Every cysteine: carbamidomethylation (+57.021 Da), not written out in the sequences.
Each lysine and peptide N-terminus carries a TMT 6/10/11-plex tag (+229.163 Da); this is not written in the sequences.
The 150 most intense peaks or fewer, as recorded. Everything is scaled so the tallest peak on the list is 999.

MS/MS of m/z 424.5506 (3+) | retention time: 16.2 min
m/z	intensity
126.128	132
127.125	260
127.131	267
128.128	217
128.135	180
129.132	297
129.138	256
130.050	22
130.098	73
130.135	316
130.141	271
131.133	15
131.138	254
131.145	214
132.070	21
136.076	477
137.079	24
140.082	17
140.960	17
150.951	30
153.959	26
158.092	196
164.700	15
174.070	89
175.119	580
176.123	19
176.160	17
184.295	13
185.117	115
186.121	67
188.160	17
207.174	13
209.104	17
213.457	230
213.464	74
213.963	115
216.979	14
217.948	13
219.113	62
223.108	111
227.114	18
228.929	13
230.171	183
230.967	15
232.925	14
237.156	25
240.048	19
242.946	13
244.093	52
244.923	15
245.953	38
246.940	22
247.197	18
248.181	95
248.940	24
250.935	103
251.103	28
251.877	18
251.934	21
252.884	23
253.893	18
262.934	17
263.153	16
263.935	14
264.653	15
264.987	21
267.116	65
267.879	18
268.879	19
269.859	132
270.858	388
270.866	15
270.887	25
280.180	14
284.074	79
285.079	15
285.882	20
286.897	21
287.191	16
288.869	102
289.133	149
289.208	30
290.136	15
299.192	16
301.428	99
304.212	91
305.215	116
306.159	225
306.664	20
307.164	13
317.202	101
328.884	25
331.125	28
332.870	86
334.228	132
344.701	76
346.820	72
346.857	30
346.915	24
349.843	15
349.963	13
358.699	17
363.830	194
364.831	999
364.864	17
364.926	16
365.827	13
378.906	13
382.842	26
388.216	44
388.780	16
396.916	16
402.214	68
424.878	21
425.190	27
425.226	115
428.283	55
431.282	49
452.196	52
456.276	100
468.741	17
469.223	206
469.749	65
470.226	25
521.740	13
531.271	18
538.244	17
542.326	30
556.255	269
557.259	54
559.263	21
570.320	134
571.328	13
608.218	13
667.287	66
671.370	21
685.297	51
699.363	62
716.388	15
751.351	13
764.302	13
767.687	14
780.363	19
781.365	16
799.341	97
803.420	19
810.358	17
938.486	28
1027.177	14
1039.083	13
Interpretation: SRNESYMR, 0.99
Modified residues: only the fixed ones; Error: +0.7 ppm; Intensity explained: 53%; Bond coverage: 7 of 7; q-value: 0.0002
Fragment ions: tag reporter (126.128) | tag reporter (127.125) | tag reporter (127.131) | tag reporter (128.128) | tag reporter (128.135) | tag reporter (129.132) | tag reporter (129.138) | tag reporter (130.135) | tag reporter (130.141) | tag reporter (131.133) | tag reporter (131.138) | tag reporter (131.145) | imm. Y (136.076) | imm. Y M+1 (137.079) | y1-NH3 (158.092) | y1 (175.119) | y1 M+1 (176.123) | tag ion (230.171) | b2 2+ (237.156) | y6 3+ (267.116) | y2-NH3 (289.133) | a1 (289.208) | y2-NH3 M+1 (290.136) | y2 (306.159) | y2 M+1 (307.164) | b1 (317.202) | NES internal (331.125) | b4 2+ (358.699) | b5 2+ (402.214) | y3-NH3 (452.196) | b2-NH3 (456.276) | y3 (469.223) | y3 M+1 (470.226) | y4-H2O (538.244) | y4 (556.255) | y4 M+1 (557.259) | b3-NH3 (570.320) | b3-NH3 M+1 (571.328) | y5-H2O (667.287) | y5 (685.297) | b4-NH3 (699.363) | b4 (716.388) | y6 (799.341) | b5 (803.420)

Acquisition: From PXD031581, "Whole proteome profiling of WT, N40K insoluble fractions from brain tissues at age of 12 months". organism=Mus musculus. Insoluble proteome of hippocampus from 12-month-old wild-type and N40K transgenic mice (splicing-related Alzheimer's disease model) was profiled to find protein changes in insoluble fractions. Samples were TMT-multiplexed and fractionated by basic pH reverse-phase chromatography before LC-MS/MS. Experimental condition: run type: fraction series; material: hippocampus; time: 12 months of age; extract: RIPA-insoluble fraction (8 M urea, 2% SDS); tmt mix: wild type and N40K transgenic; fraction: 25. The proteins were cleaved with trypsin. Spectra were recorded on Q Exactive HF using HCD fragmentation.